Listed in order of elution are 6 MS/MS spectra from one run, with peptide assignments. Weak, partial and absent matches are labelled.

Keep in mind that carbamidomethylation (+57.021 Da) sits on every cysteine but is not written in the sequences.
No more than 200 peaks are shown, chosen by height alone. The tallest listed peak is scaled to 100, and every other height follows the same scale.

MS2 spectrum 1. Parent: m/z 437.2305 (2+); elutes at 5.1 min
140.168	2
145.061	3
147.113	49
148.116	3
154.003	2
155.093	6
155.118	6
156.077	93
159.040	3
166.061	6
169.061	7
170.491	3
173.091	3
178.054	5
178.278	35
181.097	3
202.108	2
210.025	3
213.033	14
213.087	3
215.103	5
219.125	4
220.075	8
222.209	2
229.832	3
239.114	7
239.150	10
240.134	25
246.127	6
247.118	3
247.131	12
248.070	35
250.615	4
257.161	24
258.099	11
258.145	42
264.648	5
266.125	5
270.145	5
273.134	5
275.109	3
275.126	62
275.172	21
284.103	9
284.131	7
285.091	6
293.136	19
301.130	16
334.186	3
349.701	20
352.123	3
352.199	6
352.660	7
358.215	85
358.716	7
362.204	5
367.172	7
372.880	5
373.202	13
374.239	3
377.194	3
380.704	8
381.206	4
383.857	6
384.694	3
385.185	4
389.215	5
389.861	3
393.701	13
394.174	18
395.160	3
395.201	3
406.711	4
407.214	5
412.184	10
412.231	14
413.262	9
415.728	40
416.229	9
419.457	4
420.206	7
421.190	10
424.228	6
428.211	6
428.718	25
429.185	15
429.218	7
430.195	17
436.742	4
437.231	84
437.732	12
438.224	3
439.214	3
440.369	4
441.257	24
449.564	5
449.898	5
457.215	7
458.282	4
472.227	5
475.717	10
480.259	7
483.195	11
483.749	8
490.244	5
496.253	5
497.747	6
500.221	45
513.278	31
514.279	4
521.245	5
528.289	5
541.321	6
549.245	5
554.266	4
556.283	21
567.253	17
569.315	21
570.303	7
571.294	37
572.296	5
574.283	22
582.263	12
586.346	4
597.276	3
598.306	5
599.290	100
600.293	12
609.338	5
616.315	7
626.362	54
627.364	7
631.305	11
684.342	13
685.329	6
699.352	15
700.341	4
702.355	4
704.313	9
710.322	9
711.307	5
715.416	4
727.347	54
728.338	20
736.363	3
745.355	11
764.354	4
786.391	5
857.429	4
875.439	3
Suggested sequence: (carb)-DNRAVQK
How sure: strong
Lower-ranked matches: none in contention
Modifications: carbamylation on the N-terminus
Residues the ladder does not order: N2-R3
Marked peaks:
147.113 y1
148.116 y1 isotope
159.040 b1
250.615 b4^2+
257.161 y2-18
258.145 y2-17
275.172 y2
349.701 y6-17^2+
358.215 y6^2+
358.716 y6^2+ isotope
374.239 y3
428.718 prec-17^2+
429.185 b3
429.218 prec-17^2+ isotope
437.231 prec^2+
437.732 prec^2+ isotope
441.257 internal NRAV
472.227 a4
483.195 b4-17
500.221 b4
571.294 a5
572.296 a5 isotope
582.263 b5-17
599.290 b5
600.293 b5 isotope
699.352 a6
710.322 b6-17
715.416 y6
727.347 b6

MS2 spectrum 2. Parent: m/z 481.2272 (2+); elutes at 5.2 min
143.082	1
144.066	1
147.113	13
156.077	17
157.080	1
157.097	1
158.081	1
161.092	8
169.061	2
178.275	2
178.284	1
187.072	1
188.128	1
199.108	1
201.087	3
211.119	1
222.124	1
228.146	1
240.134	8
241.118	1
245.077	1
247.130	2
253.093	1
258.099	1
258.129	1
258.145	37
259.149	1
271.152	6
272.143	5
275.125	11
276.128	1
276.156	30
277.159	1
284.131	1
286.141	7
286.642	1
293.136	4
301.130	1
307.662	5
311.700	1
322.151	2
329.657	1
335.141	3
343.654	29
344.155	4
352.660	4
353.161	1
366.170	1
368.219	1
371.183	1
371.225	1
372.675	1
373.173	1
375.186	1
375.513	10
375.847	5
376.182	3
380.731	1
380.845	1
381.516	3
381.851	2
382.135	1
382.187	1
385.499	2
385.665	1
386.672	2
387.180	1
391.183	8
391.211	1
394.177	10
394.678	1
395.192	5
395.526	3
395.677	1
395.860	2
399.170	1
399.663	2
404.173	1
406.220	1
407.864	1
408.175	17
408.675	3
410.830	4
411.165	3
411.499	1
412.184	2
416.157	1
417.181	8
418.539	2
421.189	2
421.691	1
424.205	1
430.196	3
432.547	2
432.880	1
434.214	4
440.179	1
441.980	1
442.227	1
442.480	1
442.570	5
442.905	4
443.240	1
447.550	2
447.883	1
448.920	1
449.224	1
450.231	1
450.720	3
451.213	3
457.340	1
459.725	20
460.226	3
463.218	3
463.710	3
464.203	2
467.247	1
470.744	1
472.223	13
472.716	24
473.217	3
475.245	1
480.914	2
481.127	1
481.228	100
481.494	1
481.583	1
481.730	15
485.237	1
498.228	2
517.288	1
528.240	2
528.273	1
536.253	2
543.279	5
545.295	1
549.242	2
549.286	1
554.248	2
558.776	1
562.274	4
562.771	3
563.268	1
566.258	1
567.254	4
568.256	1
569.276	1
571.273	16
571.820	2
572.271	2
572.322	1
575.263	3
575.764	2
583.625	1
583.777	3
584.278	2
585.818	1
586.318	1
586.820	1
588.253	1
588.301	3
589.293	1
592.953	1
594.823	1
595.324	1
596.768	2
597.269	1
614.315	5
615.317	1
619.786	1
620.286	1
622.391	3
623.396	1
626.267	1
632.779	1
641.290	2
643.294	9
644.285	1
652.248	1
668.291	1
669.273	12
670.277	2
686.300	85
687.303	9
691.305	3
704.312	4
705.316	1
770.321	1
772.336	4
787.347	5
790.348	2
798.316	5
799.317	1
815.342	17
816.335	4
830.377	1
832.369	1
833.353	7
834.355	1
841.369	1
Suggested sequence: (carb)-ARYHDEK
How sure: strong
Lower-ranked matches: none in contention
Modifications: carbamylation on the N-terminus
Residues the ladder does not order: none
Marked peaks:
147.113 y1
245.077 internal DE
253.093 internal HD
258.145 y2-18
259.149 y2-18 isotope
271.152 b2
276.156 y2
277.159 y2 isotope
286.141 b4^2+
286.642 b4^2+ isotope
301.130 internal YH
335.141 b5-17^2+
343.654 b5^2+
344.155 b5^2+ isotope
373.173 y3-18
382.135 internal HDE
391.183 y3
399.170 b6-18^2+
399.663 b6-17^2+
406.220 a3
408.175 b6^2+
408.675 b6^2+ isotope
416.157 internal YHD
424.205 y6^2+
434.214 b3
472.223 prec-18^2+
472.716 prec-17^2+
473.217 prec-17^2+ isotope
481.228 prec^2+
481.730 prec^2+ isotope
528.240 y4
543.279 a4
554.248 b4-17
571.273 b4
668.291 b5-18
669.273 b5-17
670.277 b5-17 isotope
686.300 b5
687.303 b5 isotope
691.305 y5
787.347 a6
798.316 b6-17
799.317 b6-17 isotope
815.342 b6
830.377 y6-17

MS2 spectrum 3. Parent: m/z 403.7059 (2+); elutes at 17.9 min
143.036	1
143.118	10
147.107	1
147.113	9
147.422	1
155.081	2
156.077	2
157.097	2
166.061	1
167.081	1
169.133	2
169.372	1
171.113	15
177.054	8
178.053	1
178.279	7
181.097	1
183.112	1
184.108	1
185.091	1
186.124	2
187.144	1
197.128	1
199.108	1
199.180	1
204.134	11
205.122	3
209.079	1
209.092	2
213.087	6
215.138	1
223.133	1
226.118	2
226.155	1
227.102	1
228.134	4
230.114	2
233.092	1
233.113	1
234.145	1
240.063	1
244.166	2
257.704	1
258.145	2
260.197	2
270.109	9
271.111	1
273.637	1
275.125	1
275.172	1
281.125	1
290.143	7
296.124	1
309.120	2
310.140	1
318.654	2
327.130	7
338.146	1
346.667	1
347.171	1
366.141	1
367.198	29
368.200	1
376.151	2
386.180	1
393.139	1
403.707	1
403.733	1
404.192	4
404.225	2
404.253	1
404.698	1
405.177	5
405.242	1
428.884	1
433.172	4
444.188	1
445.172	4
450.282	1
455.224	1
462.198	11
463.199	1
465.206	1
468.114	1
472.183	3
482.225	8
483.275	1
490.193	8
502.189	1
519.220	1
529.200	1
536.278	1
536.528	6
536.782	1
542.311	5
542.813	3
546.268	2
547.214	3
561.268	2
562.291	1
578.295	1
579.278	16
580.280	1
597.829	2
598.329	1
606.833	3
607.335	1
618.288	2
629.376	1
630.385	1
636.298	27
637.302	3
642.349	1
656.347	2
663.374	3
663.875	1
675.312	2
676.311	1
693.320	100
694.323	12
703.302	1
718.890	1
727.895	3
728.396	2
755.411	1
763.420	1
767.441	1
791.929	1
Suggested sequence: LGGPDYGK
How sure: very strong
Lower-ranked matches: none in contention
Modifications: none
Specificity: one end was not made by the enzyme
Residues the ladder does not order: none
Marked peaks:
143.118 a2
147.113 y1
155.081 internal GP
171.113 b2
185.091 internal PD-28
186.124 y2-18
204.134 y2
213.087 internal PD
228.134 b3
270.109 internal GPD
271.111 internal GPD isotope
290.143 y5^2+
310.140 y6-17^2+
318.654 y6^2+
327.130 internal GGPD
367.198 y3
368.200 y3 isotope
376.151 internal PDY
403.707 prec^2+
433.172 internal GPDY
482.225 y4
561.268 y5-18
579.278 y5
580.280 y5 isotope
618.288 y6-18
636.298 y6
637.302 y6 isotope
675.312 y7-18
676.311 y7-18 isotope
693.320 y7
694.323 y7 isotope

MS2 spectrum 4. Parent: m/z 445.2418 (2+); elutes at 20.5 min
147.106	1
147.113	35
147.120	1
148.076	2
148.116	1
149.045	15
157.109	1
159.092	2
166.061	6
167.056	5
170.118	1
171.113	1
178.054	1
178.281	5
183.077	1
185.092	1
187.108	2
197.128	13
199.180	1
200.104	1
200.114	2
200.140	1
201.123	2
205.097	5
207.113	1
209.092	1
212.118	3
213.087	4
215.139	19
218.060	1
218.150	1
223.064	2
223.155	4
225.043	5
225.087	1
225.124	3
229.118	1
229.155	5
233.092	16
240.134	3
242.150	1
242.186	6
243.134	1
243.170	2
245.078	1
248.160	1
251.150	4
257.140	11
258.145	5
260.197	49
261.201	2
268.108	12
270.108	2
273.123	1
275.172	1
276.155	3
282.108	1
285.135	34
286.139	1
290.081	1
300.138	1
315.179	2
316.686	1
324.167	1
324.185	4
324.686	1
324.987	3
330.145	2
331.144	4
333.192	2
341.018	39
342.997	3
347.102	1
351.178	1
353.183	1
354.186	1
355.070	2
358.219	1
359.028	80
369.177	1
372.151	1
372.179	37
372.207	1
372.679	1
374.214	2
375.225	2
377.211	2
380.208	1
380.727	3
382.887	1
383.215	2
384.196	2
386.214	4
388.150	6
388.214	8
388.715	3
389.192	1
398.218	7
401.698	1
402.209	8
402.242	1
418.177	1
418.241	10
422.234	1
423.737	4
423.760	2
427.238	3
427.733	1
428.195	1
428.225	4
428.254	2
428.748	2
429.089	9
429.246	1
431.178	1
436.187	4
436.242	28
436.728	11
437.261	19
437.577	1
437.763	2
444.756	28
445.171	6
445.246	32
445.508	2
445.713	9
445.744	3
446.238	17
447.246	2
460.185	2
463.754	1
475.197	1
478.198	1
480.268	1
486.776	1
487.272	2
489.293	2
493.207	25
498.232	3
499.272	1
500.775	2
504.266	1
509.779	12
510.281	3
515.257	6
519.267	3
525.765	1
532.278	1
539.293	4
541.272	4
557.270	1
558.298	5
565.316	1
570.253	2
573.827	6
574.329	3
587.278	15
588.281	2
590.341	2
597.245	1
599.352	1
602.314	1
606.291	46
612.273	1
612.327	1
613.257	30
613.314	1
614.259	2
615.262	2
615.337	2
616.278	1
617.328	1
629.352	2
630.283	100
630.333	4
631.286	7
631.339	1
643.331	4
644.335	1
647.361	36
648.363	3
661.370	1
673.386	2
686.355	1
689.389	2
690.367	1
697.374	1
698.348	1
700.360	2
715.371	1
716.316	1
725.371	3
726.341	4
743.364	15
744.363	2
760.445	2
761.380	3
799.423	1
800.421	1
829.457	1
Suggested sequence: (carb)-RSVEDLK
How sure: moderate
Lower-ranked matches: none in contention
Marked peaks:
147.113 y1
148.116 y1 isotope
200.114 b1
242.186 y2-18
243.170 y2-17
260.197 y2
261.201 y2 isotope
358.219 a3
375.225 y3
386.214 b3
431.178 internal SVED
436.728 prec-17^2+
498.232 b4-17
504.266 y4
515.257 b4
612.273 b5-18
613.257 b5-17
614.259 b5-17 isotope
630.283 b5
631.286 b5 isotope
690.367 y6
715.371 a6
726.341 b6-17
743.364 b6
744.363 b6 isotope

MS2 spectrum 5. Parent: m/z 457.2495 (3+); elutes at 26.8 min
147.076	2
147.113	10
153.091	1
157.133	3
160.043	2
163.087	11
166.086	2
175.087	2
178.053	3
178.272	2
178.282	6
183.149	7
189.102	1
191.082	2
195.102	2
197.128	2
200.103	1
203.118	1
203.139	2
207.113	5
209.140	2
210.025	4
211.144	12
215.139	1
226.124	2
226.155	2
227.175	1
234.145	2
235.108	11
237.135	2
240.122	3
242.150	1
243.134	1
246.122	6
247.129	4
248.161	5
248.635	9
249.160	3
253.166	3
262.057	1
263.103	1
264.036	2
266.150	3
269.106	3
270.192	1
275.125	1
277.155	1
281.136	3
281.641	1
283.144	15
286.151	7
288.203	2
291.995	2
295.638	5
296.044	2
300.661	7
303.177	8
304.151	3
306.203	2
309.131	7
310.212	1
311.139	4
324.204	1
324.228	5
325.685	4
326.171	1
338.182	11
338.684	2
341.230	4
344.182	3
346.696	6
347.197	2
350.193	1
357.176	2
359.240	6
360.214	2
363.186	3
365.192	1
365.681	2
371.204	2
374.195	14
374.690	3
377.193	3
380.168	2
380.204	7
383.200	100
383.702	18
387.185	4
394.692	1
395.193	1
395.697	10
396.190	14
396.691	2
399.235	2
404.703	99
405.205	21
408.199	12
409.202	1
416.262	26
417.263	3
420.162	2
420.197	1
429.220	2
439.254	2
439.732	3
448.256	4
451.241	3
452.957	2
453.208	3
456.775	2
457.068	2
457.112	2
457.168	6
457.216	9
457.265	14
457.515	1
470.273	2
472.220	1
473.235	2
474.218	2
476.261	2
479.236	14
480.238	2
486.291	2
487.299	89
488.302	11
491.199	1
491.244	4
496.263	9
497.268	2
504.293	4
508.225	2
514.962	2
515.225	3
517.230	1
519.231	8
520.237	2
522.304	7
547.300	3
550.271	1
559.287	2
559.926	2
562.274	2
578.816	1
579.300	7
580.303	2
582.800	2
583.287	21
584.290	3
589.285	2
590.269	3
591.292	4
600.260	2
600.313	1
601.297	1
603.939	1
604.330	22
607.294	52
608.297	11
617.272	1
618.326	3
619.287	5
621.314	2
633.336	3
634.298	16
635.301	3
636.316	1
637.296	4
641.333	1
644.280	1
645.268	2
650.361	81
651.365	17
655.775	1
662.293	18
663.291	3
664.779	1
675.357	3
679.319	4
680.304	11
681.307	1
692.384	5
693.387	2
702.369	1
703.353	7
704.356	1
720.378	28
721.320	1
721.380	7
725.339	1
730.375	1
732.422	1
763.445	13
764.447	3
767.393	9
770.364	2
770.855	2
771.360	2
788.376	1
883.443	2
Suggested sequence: GGGHVAQIYAIRQ
How sure: very strong
Lower-ranked matches: none in contention
Modifications: none
Specificity: one end was not made by the enzyme
Residues the ladder does not order: G1-H4
Marked peaks:
147.076 y1
240.122 b6^2+
281.136 a4
286.151 y2-17
295.638 b7-17^2+
303.177 y2
304.151 b7^2+
309.131 b4
325.685 y5^2+
341.230 internal AIR
365.192 internal GHVA
380.204 a5
399.235 y3-17
408.199 b5
409.202 b5 isotope
416.262 y3
417.263 y3 isotope
451.241 prec-18^3+
470.273 y4-17
479.236 b6
480.238 b6 isotope
487.299 y4
488.302 y4 isotope
504.293 internal YAIR
579.300 a7
580.303 a7 isotope
589.285 b7-18
590.269 b7-17
607.294 b7
608.297 b7 isotope
633.336 y5-17
650.361 y5
651.365 y5 isotope
692.384 a8
693.387 a8 isotope
702.369 b8-18
703.353 b8-17
704.356 b8-17 isotope
720.378 b8
721.380 b8 isotope
763.445 y6
764.447 y6 isotope
883.443 b9

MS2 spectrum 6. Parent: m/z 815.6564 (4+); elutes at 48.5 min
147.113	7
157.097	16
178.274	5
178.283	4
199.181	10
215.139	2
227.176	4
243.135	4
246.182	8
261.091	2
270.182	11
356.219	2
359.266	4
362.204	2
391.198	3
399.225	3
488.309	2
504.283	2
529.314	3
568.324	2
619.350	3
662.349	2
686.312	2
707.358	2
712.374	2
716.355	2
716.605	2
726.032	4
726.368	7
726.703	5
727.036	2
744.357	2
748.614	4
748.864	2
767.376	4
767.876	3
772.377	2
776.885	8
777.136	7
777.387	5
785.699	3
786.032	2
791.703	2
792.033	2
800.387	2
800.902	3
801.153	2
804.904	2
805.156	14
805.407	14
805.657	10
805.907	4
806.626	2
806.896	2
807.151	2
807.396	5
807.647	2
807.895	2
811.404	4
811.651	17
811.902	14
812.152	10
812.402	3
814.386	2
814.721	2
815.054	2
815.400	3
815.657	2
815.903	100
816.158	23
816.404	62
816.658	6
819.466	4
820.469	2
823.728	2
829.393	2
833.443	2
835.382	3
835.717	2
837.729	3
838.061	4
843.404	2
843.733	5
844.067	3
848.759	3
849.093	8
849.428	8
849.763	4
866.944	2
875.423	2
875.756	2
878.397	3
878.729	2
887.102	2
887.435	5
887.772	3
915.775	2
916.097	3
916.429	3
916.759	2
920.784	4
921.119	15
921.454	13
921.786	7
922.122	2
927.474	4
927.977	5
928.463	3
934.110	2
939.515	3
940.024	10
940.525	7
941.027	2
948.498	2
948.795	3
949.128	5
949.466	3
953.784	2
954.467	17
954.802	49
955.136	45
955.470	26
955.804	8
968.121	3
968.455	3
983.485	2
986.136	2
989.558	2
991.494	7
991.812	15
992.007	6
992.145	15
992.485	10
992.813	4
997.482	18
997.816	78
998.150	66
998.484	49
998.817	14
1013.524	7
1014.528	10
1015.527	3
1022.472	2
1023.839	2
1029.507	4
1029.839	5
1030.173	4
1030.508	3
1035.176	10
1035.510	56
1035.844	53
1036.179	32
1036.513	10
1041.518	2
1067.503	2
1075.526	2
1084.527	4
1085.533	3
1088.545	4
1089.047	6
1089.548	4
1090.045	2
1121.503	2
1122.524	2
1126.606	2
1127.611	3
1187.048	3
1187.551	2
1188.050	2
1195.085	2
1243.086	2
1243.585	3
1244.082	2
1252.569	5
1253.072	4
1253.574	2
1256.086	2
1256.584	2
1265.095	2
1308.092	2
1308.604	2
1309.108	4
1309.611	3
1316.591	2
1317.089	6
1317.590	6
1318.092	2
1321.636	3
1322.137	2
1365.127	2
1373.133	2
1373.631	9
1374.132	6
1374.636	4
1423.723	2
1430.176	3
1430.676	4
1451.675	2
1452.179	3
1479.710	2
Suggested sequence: (carb)-LLETTDRPDGHQNNLRSSAYESLMEIVK
How sure: strong
Lower-ranked matches: none in contention
Modifications: carbamylation on the N-terminus
Residues the ladder does not order: R7-D9, G10-Q12, N13-E21
Marked peaks:
147.113 y1
157.097 b1
246.182 y2
270.182 b2
359.266 y3
399.225 b3
488.309 y4
619.350 y5
726.032 y19^3+
726.368 y19^3+ isotope
726.703 y19^3+ 2nd isotope
727.036 y19^3+ 3rd isotope
811.404 prec-17^4+
815.657 prec^4+
819.466 y7
820.469 y7 isotope
843.404 b22^3+
843.733 b22^3+ isotope
844.067 b22^3+ 2nd isotope
848.759 y22^3+
849.093 y22^3+ isotope
849.428 y22^3+ 2nd isotope
849.763 y22^3+ 3rd isotope
887.102 y23^3+
887.435 y23^3+ isotope
887.772 y23^3+ 2nd isotope
920.784 y24^3+
927.474 y16^2+
927.977 y16^2+ isotope
954.467 y25^3+
954.802 y25^3+ isotope
955.136 y25^3+ 2nd isotope
955.470 y25^3+ 3rd isotope
997.482 y26^3+
1035.176 y27^3+
1067.503 b9-17
1084.527 b9
1085.533 b9 isotope
1088.545 y19^2+
1089.047 y19^2+ isotope
1089.548 y19^2+ 2nd isotope
1090.045 y19^2+ 3rd isotope
1256.086 b22-17^2+
1256.584 b22-17^2+ isotope
1321.636 y23-17^2+
1322.137 y23-17^2+ isotope

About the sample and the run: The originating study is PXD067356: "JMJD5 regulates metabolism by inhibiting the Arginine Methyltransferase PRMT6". Organisms in this study: Homo sapiens and Mus musculus. The study asks how the dioxygenase JMJD5 acts on its targets and identifies arginine hydroxylation of ISY1, which then inhibits PRMT6. These runs analyse ISY1 in the presence of wild-type or catalytically dead JMJD5, in triplicate, presumably to detect the JMJD5-dependent hydroxylation. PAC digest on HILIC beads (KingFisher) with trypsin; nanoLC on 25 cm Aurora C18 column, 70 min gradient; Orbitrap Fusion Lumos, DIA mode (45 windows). Experimental condition: genotype: JMJD5 catalytically dead mutant. Digestion protease: trypsin. The mass spectrometer used was Orbitrap Fusion Lumos, with HCD as the fragmentation method.